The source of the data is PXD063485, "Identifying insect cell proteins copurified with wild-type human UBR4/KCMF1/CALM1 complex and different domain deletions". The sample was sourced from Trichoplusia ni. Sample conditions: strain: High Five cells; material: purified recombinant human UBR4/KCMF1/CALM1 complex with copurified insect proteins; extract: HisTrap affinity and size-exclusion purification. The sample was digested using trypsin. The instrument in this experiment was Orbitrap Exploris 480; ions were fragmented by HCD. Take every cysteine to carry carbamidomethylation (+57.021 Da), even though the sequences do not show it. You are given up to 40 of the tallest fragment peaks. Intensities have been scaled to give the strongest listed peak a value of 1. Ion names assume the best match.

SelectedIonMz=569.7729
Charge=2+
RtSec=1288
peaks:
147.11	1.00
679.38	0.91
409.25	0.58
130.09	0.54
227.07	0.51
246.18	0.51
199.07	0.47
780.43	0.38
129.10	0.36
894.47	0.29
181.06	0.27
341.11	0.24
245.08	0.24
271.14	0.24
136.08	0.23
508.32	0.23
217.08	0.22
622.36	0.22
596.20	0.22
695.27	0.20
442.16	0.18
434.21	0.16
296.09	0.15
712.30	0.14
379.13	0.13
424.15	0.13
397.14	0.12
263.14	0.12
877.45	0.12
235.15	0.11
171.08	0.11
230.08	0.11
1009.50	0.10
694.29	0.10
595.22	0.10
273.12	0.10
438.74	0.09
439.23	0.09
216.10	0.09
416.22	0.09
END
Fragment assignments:
y1 +K	147.11
y2 +V	246.18
y3 +Y	409.25
y4 +V	508.32
y5 +N	622.36
y6 +G	679.38
y7 +T	780.43
y8 +N	894.47
y9 +D	1009.50
b2 +ED	245.08
y1-H2O	129.10
y1-NH3	130.09
y8-NH3	877.45
y8-H2O(2+)	438.74
y8-NH3(2+)	439.23
b2-H2O	227.07
b3-H2O	341.11
b4-H2O	442.16
b7-H2O	712.30
a2	217.08
int. NT	216.10
int. DN	230.08
int. VY-CO	235.15
int. VY	263.14
int. GNV	271.14
int. NTG	273.12
int. GNVY	434.21
imm. Y	136.08
Ranking:
1) EDNTGNVYVK [0.99]
Formula: C48H75N13O19 | Calculated monoisotopic mass: 1137.5302 Da | Backbone bonds with an ion: 9 of 9 | Precursor neutral mass: 1137.531 Da | Stretches of unproven order: none